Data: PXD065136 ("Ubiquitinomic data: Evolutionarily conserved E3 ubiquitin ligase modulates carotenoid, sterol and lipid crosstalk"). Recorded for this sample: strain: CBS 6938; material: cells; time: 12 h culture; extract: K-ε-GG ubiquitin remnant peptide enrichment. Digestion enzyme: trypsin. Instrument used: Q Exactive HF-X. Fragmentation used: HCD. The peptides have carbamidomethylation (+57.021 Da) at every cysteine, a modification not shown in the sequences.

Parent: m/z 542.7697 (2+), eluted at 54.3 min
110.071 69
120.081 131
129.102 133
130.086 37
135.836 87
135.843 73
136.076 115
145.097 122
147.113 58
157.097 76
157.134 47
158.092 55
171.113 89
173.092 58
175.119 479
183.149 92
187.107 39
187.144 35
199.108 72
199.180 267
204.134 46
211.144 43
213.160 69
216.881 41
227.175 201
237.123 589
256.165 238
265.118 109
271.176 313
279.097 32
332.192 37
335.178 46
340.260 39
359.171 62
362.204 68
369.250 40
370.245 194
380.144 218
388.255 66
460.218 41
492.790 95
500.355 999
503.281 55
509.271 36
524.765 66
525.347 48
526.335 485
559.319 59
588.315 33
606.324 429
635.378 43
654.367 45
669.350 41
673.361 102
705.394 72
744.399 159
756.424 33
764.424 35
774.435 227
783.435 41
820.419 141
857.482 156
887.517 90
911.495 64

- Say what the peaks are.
  237.123 is a(2), 606.324 is y(5), 380.144 is b(3), 820.419 is y(7), 129.102 is y(1)-H2O, 120.081 is immonium F, 136.076 is immonium Y, 265.118 is b(2), 705.394 is y(6), 362.204 is y(3), 359.171 is internal-PFN, 147.113 is y(1), 460.218 is internal-PFNT, 130.086 is y(1)-NH3, 509.271 is y(4), 588.315 is y(5)-H2O

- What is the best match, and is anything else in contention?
  * TYDVPFNTK (99%)
Probably co-isolated: LLLANGGLQGK, charge 2, m/z 542.33; its peaks: 204.134 is y(2), 227.175 is b(2), 332.192 is y(3), 340.260 is b(3), 559.319 is y(6), 673.361 is y(7), 744.399 is y(8), 857.482 is y(9)